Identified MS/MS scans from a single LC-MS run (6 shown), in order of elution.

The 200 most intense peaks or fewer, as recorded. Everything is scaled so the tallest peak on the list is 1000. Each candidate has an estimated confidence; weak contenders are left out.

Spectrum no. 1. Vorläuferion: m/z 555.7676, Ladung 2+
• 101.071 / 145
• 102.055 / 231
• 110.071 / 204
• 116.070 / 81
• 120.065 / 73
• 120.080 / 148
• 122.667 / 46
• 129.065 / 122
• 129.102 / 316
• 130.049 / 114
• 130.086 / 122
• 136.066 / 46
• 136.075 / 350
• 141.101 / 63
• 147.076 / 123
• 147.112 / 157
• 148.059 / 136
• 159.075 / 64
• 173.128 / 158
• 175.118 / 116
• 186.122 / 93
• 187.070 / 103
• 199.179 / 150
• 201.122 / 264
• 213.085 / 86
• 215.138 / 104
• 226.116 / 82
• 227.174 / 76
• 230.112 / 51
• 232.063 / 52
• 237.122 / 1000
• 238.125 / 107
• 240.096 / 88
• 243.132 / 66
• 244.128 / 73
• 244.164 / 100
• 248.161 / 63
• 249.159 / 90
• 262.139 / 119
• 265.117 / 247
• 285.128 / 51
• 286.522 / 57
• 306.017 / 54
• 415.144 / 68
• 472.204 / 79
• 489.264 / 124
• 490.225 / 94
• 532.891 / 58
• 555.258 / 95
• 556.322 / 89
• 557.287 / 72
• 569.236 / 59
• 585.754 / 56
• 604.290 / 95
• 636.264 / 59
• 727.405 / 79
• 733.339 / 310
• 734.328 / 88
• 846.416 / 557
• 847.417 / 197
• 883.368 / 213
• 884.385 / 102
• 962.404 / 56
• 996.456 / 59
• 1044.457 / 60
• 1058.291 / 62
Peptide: TYIEN(deam)NIDK (prob. 95%)
Identified fragments:
a2: 237.122
y7: 846.416
Y immonium: 136.075
y1-H2O: 129.102
y6: 733.339
b2: 265.117
E immonium: 102.055
y7 M+1: 847.417
y1: 147.112
y4: 489.264
y1-NH3: 130.086
y2: 262.139
a2 M+1: 238.125
y5: 604.290
IEN(deam)N internal: 472.204
y2-H2O: 244.128

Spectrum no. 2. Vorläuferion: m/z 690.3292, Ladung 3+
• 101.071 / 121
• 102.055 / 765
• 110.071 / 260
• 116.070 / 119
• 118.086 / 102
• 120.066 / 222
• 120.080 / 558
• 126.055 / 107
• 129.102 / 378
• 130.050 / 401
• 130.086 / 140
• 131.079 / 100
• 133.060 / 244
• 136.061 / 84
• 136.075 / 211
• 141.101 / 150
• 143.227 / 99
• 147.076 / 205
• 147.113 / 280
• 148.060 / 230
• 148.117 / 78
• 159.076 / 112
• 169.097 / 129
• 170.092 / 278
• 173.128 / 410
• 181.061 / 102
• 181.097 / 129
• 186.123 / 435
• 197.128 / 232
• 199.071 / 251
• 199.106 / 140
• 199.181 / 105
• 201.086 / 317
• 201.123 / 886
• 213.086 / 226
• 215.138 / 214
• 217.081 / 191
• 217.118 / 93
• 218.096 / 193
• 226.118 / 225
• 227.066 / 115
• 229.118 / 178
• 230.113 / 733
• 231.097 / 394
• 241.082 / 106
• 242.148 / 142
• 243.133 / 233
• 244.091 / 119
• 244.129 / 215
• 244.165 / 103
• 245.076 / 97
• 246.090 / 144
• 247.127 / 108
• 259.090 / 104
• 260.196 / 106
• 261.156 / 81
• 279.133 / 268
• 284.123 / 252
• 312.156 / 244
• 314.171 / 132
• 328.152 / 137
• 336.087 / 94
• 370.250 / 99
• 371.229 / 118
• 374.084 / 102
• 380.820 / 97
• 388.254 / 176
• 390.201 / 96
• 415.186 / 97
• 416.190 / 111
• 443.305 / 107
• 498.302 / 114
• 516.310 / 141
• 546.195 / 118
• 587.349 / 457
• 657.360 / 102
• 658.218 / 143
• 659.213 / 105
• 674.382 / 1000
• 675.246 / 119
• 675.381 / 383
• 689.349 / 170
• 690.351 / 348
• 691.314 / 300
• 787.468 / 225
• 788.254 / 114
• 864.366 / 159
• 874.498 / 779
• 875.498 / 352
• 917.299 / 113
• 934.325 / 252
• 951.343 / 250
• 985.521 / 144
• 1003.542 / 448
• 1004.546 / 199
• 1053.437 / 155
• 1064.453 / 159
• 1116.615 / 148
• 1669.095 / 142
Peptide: NMGNEEFEIESISAQQLK picked at isotope +2 (prob. 99%)
Identified fragments:
y6: 674.382
y8: 874.498
E immonium: 102.055
F immonium: 120.080
y5: 587.349
y9: 1003.542
y6 M+1: 675.381
y1-H2O: 129.102
y8 M+1: 875.498
y1: 147.113
b8-NH3: 934.325
b8: 951.343
y7: 787.468
y9 M+1: 1004.546
a2: 218.096
y3: 388.254
b9: 1064.453
y10: 1116.615
b2: 246.090
y9-H2O: 985.521
b6-NH3: 658.218
y4: 516.310
y1-NH3: 130.086
Q immonium: 101.071
b6: 675.246
y3-NH3: 371.229
b5: 546.195
y4-H2O: 498.302
y2: 260.196
y6-NH3: 657.360
FEI internal: 390.201
y1 M+1: 148.117

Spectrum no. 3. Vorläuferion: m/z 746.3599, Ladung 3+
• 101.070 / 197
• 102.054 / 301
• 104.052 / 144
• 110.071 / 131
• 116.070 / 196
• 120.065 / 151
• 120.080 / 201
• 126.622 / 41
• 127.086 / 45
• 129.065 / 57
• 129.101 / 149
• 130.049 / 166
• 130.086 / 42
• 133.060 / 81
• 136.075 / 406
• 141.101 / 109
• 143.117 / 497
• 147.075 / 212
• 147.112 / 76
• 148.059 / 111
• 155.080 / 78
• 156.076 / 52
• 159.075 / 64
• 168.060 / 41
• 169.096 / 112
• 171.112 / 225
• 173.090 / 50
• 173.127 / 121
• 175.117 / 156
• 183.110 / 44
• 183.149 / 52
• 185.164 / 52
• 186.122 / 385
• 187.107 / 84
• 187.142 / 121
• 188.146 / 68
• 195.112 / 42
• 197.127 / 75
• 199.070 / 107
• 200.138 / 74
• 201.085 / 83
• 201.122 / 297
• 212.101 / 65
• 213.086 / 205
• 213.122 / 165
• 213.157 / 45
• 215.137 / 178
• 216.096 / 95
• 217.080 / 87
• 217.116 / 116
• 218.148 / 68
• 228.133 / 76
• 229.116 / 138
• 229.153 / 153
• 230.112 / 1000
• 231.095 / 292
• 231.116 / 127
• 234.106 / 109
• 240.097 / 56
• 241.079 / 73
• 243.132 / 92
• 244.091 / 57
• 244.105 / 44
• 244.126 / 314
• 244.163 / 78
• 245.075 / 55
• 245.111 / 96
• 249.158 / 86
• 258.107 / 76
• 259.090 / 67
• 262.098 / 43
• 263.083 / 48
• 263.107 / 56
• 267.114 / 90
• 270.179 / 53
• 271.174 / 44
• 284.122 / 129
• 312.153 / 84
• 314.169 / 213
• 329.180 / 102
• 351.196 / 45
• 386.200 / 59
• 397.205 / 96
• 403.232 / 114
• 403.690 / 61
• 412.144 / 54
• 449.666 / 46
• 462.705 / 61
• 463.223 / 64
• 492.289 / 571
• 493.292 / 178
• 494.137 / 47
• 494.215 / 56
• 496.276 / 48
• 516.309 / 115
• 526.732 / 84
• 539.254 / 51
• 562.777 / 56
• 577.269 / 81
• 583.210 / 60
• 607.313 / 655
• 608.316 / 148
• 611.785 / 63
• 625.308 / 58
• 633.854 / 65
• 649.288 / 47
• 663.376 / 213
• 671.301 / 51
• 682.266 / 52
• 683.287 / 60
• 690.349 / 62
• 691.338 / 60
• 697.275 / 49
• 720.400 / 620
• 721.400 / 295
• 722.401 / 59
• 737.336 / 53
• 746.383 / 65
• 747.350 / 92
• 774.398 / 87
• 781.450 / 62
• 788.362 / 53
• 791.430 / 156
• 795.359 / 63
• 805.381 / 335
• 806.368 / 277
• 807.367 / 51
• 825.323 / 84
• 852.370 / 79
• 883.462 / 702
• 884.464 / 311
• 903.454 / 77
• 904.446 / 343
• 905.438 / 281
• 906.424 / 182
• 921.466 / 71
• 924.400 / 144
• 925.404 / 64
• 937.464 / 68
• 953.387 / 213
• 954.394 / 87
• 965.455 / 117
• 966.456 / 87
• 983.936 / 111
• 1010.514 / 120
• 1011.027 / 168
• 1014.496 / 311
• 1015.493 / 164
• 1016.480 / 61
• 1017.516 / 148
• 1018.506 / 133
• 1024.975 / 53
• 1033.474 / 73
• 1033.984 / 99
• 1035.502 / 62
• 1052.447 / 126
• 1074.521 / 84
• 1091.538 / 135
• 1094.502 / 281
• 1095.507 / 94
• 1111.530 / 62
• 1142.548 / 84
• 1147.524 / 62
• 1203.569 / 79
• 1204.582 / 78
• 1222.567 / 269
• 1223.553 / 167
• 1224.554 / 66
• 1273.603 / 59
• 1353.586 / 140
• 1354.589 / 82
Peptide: GIVSQDHDLEQMYLDGFLR picked at isotope +1 (prob. 99%)
Identified fragments:
y7: 883.462
y5: 607.313
y6: 720.400
y4: 492.289
a2: 143.117
Y immonium: 136.075
y8: 1014.496
y7 M+1: 884.464
E immonium: 102.054
y6 M+1: 721.400
b10: 1094.502
b14-H2O++: 806.368
b11: 1222.567
b2: 171.112
F immonium: 120.080
Q immonium: 101.070
y4 M+1: 493.292
y8 M+1: 1015.493
y1: 175.117
y5 M+1: 608.316
M immonium: 104.052
b12: 1353.586
H immonium: 110.071
b9: 965.455
y16++: 983.936
y17++ M+1: 1033.984
b10 M+1: 1095.507
b9 M+1: 966.456
y9: 1142.548
b12 M+1: 1354.589
b8: 852.370
y17++: 1033.474
a9: 937.464
b11++: 611.785
y6 M+2: 722.401
y9-H2O++: 562.777
b7: 737.336
b3: 270.179
y17-NH3++: 1024.975
y2-NH3: 271.174

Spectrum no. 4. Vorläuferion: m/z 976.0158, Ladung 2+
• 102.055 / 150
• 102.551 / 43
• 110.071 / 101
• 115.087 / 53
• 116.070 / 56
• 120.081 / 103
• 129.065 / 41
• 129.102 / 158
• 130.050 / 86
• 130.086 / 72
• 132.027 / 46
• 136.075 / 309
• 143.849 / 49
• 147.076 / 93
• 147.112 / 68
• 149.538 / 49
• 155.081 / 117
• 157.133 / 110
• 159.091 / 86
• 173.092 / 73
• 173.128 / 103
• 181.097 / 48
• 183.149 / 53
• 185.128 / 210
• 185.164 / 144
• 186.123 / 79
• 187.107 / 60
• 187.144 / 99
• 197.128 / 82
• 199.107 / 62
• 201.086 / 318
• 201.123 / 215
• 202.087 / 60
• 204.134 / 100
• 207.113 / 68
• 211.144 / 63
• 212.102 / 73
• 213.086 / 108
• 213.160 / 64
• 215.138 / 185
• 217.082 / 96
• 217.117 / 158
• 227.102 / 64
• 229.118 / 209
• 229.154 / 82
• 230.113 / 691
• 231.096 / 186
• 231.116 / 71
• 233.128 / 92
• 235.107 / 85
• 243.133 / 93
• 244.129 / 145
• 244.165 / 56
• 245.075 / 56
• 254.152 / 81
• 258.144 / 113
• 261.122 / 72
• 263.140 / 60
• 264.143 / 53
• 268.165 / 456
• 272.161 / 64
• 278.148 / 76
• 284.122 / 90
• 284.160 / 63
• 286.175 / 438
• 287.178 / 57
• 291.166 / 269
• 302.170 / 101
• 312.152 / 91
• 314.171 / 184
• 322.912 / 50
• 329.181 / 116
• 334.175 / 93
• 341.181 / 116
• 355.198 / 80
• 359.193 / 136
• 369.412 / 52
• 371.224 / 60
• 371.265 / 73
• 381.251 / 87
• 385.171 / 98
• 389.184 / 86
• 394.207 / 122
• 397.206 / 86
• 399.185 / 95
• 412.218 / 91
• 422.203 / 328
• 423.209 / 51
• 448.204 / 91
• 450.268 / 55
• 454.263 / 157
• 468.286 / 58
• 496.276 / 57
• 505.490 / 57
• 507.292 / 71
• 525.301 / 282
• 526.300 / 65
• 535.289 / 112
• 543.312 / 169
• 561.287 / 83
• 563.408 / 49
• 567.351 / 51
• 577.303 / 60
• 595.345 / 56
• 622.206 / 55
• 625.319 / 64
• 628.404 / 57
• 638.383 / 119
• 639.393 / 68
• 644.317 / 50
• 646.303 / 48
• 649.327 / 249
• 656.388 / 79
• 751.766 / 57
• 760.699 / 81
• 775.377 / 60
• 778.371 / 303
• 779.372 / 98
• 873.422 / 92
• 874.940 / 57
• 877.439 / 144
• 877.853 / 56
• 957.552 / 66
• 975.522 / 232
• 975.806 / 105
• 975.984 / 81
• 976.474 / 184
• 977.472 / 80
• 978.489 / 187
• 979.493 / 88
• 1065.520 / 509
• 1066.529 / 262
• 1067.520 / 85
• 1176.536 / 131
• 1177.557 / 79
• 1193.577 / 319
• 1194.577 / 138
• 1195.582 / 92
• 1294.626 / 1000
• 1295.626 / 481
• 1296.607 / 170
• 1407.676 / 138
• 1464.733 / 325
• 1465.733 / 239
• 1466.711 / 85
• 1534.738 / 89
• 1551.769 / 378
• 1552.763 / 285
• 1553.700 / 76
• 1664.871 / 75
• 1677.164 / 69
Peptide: LATLSGITQSTVENIMSGK picked at isotope +1 (prob. 99%)
Identified fragments:
y12: 1294.626
TQ internal: 230.113
y10: 1065.520
y12 M+1: 1295.626
b3-H2O: 268.165
b3: 286.175
y15: 1551.769
y4: 422.203
y14: 1464.733
y11: 1193.577
y7: 778.371
y15 M+1: 1552.763
b6-H2O: 525.301
y3: 291.166
y10 M+1: 1066.529
y6: 649.327
y14 M+1: 1465.733
LS internal: 201.123
b2: 185.128
VE internal: 229.118
y9: 978.489
TL internal: 215.138
b6: 543.312
y1-H2O: 129.102
E immonium: 102.055
y8: 877.439
y11 M+1: 1194.577
TLSG internal: 359.193
b7-H2O: 638.383
AT-H2O internal: 155.081
LSG internal: 258.144
y5: 535.289
a2: 157.133
LS-CO internal: 173.128
TLS internal: 302.170
y2: 204.134
TL-CO internal: 187.144
y7 M+1: 779.372
y11 M+2: 1195.582
y15-NH3: 1534.738
y9 M+1: 979.493
b4-H2O: 381.251
IMSG internal: 389.184
TL-H2O internal: 197.128
y2-H2O: 186.123
TQ-H2O internal: 212.102
AT internal: 173.092
y1-NH3: 130.086
TQ internal M+1: 231.116
y1: 147.112
b7-H2O M+1: 639.393
b6-H2O M+1: 526.300
GIT internal: 272.161
TLS-H2O internal: 284.160
y2-NH3: 187.107
y17-NH3++: 874.940
b3 M+1: 287.178
y4 M+1: 423.209

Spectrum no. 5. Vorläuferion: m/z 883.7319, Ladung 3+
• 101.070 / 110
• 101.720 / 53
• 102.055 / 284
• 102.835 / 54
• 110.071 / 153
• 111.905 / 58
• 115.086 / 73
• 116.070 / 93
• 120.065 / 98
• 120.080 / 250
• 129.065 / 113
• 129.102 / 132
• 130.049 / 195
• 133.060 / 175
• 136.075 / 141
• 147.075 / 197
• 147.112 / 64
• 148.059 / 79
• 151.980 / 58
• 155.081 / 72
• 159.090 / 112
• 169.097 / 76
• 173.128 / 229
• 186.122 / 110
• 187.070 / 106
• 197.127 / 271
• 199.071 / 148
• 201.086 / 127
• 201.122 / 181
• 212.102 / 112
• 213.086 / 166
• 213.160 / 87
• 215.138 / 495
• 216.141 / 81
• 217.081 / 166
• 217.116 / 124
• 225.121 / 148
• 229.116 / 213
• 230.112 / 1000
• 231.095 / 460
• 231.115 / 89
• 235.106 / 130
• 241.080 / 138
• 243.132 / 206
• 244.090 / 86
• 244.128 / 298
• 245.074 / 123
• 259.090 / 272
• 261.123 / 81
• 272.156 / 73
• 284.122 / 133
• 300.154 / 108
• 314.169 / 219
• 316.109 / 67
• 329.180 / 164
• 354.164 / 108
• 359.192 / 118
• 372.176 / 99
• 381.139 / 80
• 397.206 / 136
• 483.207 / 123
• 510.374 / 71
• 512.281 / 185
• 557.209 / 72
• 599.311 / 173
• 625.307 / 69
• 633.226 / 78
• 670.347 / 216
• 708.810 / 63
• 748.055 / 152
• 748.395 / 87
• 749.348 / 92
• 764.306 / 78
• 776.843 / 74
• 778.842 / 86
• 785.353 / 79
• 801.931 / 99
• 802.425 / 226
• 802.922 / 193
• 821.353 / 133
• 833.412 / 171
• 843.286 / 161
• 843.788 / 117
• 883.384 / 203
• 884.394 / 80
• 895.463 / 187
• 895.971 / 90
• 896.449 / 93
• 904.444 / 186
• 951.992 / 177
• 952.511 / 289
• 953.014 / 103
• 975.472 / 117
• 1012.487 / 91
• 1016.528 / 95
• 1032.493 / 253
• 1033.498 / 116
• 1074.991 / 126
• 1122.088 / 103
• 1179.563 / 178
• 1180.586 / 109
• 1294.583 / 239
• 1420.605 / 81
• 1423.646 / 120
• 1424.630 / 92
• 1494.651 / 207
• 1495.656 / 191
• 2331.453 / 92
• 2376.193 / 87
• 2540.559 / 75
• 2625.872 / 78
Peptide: EIEEMNFLM(ox)AEDFGAAYASHIDK picked at isotope +2 (prob. 85%) / EIEEM(ox)NFLMAEDFGAAYASHIDK picked at isotope +2 (prob. 10%)
Localization is not certain.
Identified fragments, taking the likeliest candidate:
a2: 215.138
y2-H2O: 244.128
a1: 102.055
y10: 1032.493
F immonium: 120.080
y12: 1294.583
y6: 670.347
y14: 1494.651
b2: 243.132
y14 M+1: 1495.656
y8: 904.444
y4: 512.281
y11: 1179.563
y5: 599.311
y7: 833.412
H immonium: 110.071
b2-H2O: 225.121
Y immonium: 136.075
y15++: 821.353
y1-H2O: 129.102
b4-H2O: 483.207
y13: 1423.646
y9: 975.472
y10 M+1: 1033.498
y5++: 300.154
b3-H2O: 354.164
b3: 372.176
a2 M+1: 216.141
AED internal: 316.109
y1: 147.112

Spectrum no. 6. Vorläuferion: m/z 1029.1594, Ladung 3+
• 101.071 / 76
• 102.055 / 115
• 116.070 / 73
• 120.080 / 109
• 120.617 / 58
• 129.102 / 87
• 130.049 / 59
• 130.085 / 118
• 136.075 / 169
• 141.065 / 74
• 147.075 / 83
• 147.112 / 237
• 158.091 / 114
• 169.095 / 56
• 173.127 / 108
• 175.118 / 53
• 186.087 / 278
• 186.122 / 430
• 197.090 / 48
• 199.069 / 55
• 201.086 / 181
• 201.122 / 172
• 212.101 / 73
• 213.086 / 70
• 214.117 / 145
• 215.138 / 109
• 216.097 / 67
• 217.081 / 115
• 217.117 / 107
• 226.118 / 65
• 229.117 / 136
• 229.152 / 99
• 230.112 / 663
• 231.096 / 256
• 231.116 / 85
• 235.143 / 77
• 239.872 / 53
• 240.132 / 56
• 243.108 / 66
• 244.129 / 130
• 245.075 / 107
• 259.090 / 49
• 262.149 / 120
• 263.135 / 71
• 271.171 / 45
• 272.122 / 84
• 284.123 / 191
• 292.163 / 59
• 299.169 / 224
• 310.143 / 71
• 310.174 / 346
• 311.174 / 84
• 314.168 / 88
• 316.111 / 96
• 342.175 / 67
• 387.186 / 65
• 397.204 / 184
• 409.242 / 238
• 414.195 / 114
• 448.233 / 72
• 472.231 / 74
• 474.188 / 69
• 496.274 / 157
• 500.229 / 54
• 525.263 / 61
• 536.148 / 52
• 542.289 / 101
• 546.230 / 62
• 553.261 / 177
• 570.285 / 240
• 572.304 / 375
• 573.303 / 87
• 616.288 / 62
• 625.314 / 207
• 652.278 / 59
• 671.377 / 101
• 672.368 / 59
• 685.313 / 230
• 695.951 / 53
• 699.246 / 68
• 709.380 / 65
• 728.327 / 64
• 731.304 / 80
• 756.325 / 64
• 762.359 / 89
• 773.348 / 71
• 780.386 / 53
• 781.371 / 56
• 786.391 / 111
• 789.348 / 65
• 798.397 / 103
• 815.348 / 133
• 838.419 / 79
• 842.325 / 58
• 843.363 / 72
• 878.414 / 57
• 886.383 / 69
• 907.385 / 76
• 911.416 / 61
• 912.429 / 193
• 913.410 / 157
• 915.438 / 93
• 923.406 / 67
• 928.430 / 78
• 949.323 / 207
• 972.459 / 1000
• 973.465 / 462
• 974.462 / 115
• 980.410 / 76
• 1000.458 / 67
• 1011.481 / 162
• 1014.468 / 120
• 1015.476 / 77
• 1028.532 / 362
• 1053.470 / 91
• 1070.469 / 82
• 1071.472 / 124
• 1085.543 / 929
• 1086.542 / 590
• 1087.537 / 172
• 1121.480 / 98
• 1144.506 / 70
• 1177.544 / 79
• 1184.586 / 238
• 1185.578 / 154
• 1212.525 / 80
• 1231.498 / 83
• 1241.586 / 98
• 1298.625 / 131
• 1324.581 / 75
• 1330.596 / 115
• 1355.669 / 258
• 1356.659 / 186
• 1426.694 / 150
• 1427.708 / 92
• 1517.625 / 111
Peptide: NALDGVDIDTGIGTADEAGNVLGEDVYVYK picked at isotope +2 (prob. 98%)
Identified fragments:
y8: 972.459
y9: 1085.543
GTA internal: 230.112
y9 M+1: 1086.542
y8 M+1: 973.465
NV-CO internal: 186.122
y4: 572.304
y2: 310.174
b2: 186.087
y12: 1355.669
b6: 570.285
b12: 1184.586
y3: 409.242
y1: 147.112
b7: 685.313
b3: 299.169
EA internal: 201.086
b6-NH3: 553.261
y9 M+2: 1087.537
LD-CO internal: 201.122
Y immonium: 136.075
b9: 913.410
y13: 1426.694
NV internal: 214.117
LD internal: 229.117
y25-NH3++: 1298.625
b10: 1014.468
y1-NH3: 130.085
y8 M+2: 974.462
E immonium: 102.055
DT internal: 217.081
b4: 414.195
a2: 158.091
y6: 786.391
DE internal: 245.075
b8: 798.397
y5: 671.377
a6: 542.289
b13: 1241.586
ADE internal: 316.111
y7: 915.438
y13 M+1: 1427.708
b11-H2O: 1053.470
y4 M+1: 573.303
y1-H2O: 129.102
GTA internal M+1: 231.116
DGV internal: 272.122
y2-NH3++: 147.075
b10 M+1: 1015.476
VY-CO internal: 235.143
GTA-H2O internal: 212.101
VY internal: 263.135
AGNV internal: 342.175
AGN internal: 243.108
IDTG internal: 387.186
y2-H2O: 292.163
b8-NH3: 781.371
DT-H2O internal: 199.069
b8-H2O: 780.386
a3: 271.171

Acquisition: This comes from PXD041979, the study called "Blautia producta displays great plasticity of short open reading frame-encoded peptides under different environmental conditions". The sample was obtained from Blautia producta ATCC 27340 = DSM 2950. These conditions combined YCFA or BHI medium, different pH values and supplements (yeast extract, short-chain fatty acids or LPS). Full proteomes and low-molecular-weight fractions (after acidic or basic depletion of large proteins) were analysed by bottom-up proteomics, and two conditions were also analysed by top-down proteomics. Cells were lysed by freeze-thaw in guanidine buffer. Large proteins were depleted by ACN precipitation with NaCl/TFA (acidic) or TEAB (basic). Samples were trypsin-digested for bottom-up C18 nanoLC-MS/MS (Q Exactive Plus, DDA HCD) or run intact by top-down C4 LC-FAIMS-MS/MS (Orbitrap Fusion Lumos). Recorded for this sample: strain: DSM 2950; genome: CP039126; material: cells; time: exponential phase; medium: YCFA; extract: low-molecular-weight fraction, basic depletion (ACN/TEAB). Enzyme used for proteolysis: trypsin. Fragmented by HCD.